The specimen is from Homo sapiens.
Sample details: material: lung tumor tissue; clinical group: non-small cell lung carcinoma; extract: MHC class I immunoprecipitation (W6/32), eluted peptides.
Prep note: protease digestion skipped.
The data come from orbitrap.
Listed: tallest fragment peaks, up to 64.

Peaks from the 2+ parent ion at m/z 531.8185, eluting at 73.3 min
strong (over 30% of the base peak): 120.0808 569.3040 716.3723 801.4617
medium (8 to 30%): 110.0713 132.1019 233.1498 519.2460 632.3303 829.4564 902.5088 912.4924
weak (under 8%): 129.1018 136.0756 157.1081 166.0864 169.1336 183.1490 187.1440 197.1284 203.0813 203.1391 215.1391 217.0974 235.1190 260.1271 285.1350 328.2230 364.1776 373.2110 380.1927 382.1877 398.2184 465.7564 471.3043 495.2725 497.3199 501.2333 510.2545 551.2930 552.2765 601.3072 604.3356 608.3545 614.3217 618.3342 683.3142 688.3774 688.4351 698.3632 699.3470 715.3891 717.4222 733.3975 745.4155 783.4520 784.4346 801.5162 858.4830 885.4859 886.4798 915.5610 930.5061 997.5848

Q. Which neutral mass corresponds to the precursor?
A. A neutral mass of 1061.622 Da follows from (m/z − 1.00728) × 2.

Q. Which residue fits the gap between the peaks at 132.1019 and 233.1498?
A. The difference is 101.0479, which corresponds to threonine (T), residue mass 101.0477.

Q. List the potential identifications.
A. FNLSRIVTL (very strong)

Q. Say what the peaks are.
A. 132.10 = y1, 233.15 = y2, 688.44 = y6, 801.52 = y7, 915.56 = y8, 618.33 = b5, 215.14 = y2-H2O, 601.31 = b5-NH3, 120.08 = F immonium
Further peaks fit a co-eluting peptide: HPFHILIAL (2+), giving 203.14 = y2, 235.12 = b2, 382.19 = b3, 519.25 = b4, 632.33 = b5, 745.42 = b6